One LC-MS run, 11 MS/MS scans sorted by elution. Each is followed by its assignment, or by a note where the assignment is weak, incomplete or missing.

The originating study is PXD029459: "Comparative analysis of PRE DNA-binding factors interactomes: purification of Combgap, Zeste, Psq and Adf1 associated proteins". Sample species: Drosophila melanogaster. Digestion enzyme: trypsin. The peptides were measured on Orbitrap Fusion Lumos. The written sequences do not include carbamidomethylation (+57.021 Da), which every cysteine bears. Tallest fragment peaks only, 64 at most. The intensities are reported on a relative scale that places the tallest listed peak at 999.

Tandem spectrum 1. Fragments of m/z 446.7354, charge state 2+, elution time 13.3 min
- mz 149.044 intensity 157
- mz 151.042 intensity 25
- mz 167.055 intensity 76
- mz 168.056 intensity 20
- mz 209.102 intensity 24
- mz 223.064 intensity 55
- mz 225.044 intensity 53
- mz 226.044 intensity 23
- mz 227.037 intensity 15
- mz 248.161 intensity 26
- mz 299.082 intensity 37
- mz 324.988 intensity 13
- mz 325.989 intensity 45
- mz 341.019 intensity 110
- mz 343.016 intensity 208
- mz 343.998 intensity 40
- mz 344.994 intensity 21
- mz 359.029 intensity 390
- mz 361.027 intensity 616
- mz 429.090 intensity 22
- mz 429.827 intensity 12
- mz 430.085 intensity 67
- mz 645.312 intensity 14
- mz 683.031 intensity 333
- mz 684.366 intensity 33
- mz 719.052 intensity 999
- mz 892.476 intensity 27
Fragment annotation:
248.161 → y2
684.366 → y6
209.102 → b2
645.312 → b6
Peptide candidates:
* AHAHIDTK (confidence 85%)
Chemical formula: C38H61N13O12
Calculated mass: 891.4563 Da
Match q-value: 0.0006

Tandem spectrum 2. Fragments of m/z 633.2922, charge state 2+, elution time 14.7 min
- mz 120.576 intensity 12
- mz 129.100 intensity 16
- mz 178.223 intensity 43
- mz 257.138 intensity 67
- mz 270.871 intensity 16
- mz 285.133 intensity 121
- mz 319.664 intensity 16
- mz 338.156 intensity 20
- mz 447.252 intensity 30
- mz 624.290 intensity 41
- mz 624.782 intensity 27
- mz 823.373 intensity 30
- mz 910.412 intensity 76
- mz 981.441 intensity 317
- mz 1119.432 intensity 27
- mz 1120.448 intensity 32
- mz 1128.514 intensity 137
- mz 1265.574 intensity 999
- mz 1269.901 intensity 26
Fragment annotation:
447.252 → y4
823.373 → y8
910.412 → y9
981.441 → y10
1128.514 → y11
285.133 → b2
129.100 → y1-H2O
338.156 → b3-H2O
257.138 → a2
1265.574 → prec
Peptide candidates:
* HFASSSSDNSVK (confidence 90%)
Chemical formula: C52H80N16O21
Calculated mass: 1264.5684 Da
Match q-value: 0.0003

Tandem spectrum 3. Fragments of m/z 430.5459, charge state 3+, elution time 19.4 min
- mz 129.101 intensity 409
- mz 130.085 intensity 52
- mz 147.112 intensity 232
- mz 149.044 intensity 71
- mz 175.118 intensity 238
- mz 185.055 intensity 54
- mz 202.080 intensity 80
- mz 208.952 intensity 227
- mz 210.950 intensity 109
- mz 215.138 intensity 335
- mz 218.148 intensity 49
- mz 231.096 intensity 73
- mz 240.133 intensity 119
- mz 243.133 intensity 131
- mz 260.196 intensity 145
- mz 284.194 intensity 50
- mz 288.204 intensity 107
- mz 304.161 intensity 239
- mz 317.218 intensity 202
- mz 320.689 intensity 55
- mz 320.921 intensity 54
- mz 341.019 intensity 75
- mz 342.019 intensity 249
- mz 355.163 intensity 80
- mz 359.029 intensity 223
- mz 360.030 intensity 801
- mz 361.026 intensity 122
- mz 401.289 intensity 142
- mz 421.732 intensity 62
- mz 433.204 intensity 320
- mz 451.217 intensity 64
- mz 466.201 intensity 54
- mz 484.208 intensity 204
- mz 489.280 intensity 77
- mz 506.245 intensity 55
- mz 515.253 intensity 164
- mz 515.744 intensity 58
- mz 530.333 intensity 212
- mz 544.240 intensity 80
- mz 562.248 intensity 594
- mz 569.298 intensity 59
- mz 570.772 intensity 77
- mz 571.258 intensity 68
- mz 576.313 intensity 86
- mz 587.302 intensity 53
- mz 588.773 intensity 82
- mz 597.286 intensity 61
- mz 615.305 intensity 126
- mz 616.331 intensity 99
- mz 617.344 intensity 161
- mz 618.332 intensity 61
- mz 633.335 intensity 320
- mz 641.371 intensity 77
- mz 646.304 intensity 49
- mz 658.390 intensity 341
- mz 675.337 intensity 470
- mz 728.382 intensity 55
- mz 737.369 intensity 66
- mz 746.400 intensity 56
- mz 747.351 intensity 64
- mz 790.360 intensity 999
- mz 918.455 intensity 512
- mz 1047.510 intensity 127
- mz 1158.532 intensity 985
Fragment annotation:
175.118 → y1
304.161 → y2
433.204 → y3
562.248 → y4
675.337 → y5
790.360 → y6
918.455 → y7
1047.510 → y8
588.773 → y9²⁺
243.133 → b2
615.305 → b5
728.382 → b6
544.240 → y4-H2O
451.217 → y7-NH3²⁺
515.253 → y8-H2O²⁺
515.744 → y8-NH3²⁺
1158.532 → y9-H2O
597.286 → b5-H2O
215.138 → a2
587.302 → a5
Peptide candidates:
* LEEKDIEEER (confidence 99%)
Chemical formula: C53H88N14O23
Calculated mass: 1288.6147 Da
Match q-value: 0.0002

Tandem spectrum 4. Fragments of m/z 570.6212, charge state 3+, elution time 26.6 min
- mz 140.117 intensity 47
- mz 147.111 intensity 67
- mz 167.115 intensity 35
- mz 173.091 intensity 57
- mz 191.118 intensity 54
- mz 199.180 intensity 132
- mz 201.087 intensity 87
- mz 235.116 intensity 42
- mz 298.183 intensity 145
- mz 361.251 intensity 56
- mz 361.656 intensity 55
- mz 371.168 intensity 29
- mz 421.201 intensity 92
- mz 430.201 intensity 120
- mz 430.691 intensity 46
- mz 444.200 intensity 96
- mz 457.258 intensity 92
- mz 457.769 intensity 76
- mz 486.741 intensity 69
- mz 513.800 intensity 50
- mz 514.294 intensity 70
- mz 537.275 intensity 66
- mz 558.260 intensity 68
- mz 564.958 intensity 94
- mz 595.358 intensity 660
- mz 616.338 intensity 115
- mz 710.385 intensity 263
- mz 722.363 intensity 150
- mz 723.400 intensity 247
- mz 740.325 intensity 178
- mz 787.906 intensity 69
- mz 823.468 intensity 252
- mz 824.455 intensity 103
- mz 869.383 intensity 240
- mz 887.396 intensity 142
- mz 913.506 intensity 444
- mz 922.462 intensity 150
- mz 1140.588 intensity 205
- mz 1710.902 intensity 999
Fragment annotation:
147.111 → y1
361.251 → y3
595.358 → y5
298.183 → y5²⁺
710.385 → y6
823.468 → y7
740.325 → b6
887.396 → b7
444.200 → b7²⁺
558.260 → b9²⁺
361.656 → b6-H2O²⁺
869.383 → b7-H2O
Peptide candidates:
* HKDEETFLDPHTIK (confidence 90%)
Chemical formula: C76H116N20O25
Calculated mass: 1708.8420 Da
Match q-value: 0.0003

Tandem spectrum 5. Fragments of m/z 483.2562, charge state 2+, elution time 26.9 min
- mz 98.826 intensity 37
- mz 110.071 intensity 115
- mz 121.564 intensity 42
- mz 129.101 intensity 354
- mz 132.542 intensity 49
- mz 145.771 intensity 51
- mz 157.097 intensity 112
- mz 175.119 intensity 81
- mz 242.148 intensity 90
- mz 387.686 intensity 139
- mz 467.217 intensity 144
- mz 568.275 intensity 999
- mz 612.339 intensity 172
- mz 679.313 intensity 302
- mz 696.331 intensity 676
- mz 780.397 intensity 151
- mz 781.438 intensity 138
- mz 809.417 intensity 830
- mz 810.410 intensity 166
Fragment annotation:
175.119 → y1
467.217 → y3
568.275 → y4
696.331 → y5
809.417 → y6
157.097 → b2
679.313 → y5-NH3
129.101 → a2
242.148 → int(LQ)
Peptide candidates:
* GVLQTYER (confidence 99%)
Chemical formula: C42H68N12O14
Calculated mass: 964.4978 Da
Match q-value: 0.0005

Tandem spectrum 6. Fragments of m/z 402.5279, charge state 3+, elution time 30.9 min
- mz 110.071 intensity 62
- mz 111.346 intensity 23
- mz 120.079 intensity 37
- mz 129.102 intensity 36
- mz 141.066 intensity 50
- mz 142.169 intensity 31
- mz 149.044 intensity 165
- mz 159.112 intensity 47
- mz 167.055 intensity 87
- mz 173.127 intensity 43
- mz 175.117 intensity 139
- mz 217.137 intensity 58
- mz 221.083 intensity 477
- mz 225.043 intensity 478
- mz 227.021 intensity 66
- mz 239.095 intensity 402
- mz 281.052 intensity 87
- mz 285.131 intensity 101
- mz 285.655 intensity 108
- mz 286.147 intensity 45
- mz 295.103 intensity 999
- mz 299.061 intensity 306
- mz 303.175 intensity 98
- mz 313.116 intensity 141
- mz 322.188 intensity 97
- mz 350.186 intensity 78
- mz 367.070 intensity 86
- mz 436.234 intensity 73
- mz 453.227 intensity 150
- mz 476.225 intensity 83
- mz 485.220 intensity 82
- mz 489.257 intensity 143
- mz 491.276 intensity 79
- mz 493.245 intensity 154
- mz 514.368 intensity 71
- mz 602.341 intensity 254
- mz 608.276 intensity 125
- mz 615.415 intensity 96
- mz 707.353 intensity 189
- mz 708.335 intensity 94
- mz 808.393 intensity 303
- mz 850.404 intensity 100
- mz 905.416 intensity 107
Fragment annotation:
175.117 → y1
322.188 → y2
436.234 → y3
493.245 → y4
608.276 → y5
850.404 → y7
485.220 → b4
476.225 → y4-NH3
110.071 → immonium H
120.079 → immonium F
Peptide candidates:
* AFHELDGNFR (confidence 90%)
Chemical formula: C54H76N16O16
Calculated mass: 1204.5625 Da
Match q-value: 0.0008

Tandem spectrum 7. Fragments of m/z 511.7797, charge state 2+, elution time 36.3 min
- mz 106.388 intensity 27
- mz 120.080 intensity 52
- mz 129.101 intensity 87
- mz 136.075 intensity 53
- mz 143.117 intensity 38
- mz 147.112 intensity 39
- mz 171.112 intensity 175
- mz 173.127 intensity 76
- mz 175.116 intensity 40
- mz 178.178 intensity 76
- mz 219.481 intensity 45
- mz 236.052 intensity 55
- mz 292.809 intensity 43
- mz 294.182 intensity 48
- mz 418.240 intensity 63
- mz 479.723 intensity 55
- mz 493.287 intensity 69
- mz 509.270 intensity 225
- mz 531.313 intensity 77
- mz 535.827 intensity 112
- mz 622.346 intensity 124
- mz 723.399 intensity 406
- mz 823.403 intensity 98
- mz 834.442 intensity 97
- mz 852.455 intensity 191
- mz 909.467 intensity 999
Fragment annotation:
147.112 → y1
294.182 → y2
509.270 → y4
622.346 → y5
723.399 → y6
852.455 → y7
909.467 → y8
171.112 → b2
129.101 → y1-H2O
834.442 → y7-H2O
143.117 → a2
120.080 → immonium F
Peptide candidates:
* LGETLTNFK (confidence 99%)
Chemical formula: C46H75N11O15
Calculated mass: 1021.5444 Da
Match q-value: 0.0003

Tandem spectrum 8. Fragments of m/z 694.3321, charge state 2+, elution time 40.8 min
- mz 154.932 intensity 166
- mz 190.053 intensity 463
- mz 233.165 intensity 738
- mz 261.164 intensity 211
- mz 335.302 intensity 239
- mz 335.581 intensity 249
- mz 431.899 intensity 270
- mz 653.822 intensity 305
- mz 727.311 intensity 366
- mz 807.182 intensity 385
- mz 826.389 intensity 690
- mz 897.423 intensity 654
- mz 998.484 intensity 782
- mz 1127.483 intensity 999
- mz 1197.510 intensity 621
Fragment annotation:
727.311 → y6
826.389 → y7
897.423 → y8
998.484 → y9
1127.483 → y10
261.164 → b2
233.165 → a2
Peptide candidates:
* FIETAVESCGFK (confidence 90%)
Chemical formula: C62H94N14O20S
Calculated mass: 1386.6490 Da
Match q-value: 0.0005

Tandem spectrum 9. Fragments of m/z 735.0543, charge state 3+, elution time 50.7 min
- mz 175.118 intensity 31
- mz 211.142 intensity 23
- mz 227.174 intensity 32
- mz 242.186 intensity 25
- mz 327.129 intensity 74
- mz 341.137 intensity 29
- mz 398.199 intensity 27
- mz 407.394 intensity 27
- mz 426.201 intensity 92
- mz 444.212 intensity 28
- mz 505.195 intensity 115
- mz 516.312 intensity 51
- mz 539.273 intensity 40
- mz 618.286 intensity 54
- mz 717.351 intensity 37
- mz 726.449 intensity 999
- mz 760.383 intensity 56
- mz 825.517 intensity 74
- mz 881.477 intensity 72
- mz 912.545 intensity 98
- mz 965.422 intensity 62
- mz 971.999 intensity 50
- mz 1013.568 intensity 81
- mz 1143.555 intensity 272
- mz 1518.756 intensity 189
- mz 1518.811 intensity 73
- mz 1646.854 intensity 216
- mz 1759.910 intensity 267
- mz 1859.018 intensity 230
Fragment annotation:
175.118 → y1
516.312 → y4
726.449 → y6
825.517 → y7
912.545 → y8
1518.756 → y13
1646.854 → y14
1859.018 → y16
444.212 → b5
327.129 → b4-H2O
426.201 → b5-H2O
539.273 → b6-H2O
211.142 → int(PL)
227.174 → int(LI)
242.186 → int(LK)
Peptide candidates:
* GDATVLKPTCM[+15.9949]TSVPLILDR (confidence 90%)
Chemical formula: C94H163N25O31S2
Calculated mass: 2202.1388 Da
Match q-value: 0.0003

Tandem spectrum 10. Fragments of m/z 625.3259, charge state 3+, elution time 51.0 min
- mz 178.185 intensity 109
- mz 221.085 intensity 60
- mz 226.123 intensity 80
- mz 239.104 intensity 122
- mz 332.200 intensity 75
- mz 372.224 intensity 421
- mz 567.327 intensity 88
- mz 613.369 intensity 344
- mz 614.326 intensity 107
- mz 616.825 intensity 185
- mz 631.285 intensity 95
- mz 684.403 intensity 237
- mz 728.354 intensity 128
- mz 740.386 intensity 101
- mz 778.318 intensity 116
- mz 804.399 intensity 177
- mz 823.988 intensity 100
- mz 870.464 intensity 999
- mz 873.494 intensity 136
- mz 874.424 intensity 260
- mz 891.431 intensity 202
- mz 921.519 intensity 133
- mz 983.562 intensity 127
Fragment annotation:
372.224 → y3
613.369 → y6
684.403 → y7
870.464 → y9
983.562 → y10
614.326 → b6
728.354 → b7
891.431 → b8
Peptide candidates:
* IESNVANYLGEAGALPQK (confidence 90%)
Chemical formula: C82H132N22O28
Calculated mass: 1872.9581 Da
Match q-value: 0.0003

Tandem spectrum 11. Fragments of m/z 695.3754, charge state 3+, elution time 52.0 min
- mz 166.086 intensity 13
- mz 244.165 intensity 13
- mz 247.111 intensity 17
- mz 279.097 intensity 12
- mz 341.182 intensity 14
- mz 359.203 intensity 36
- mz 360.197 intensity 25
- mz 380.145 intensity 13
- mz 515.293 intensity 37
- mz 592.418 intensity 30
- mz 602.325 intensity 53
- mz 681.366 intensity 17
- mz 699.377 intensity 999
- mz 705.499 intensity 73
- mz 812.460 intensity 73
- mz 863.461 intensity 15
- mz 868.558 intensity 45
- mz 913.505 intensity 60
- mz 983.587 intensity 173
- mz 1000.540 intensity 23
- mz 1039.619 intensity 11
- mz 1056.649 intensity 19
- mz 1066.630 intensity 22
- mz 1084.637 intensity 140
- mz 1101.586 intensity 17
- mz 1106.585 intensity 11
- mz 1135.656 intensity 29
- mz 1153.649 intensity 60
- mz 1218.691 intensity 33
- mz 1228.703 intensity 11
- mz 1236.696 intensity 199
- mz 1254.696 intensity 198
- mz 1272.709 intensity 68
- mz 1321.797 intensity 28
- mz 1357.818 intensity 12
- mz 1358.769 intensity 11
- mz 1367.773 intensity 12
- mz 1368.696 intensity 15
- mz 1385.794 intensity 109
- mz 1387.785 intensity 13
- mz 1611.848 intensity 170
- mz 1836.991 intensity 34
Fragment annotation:
244.165 → y2
1611.848 → y14
247.111 → b2
360.197 → b3
Peptide candidates:
* VM[+15.9949]ILPTVTDEEAHKLFPK (confidence 60%)